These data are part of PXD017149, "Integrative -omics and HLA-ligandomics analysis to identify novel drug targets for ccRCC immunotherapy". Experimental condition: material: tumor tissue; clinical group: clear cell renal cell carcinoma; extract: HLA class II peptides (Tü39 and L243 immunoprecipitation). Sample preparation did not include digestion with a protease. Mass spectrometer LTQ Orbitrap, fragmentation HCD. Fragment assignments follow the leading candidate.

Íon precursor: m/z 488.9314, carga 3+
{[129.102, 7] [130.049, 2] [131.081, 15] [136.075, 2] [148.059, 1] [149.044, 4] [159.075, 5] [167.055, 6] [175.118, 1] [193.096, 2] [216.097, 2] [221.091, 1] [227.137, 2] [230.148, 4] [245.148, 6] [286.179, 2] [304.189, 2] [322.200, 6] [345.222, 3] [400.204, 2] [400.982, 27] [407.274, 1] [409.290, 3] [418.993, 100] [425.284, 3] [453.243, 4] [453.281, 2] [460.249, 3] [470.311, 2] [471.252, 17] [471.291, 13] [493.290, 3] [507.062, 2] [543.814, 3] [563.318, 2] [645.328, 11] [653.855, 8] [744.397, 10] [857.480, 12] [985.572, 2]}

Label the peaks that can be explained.
- y_1, 175.118
- y_3, 345.222
- y_4, 460.249
- y_6, 645.328
- y_7, 744.397
- y_8, 857.480
- y_9, 985.572
- y_9 2+, 493.290
- y_10 2+, 543.814
- y_12 2+, 653.855
- b_2, 159.075
- b_3, 216.097
- a_2, 131.081
- Y immonium, 136.075

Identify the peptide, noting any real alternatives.
1) SAGYTKLVGQDVAR, probability 99%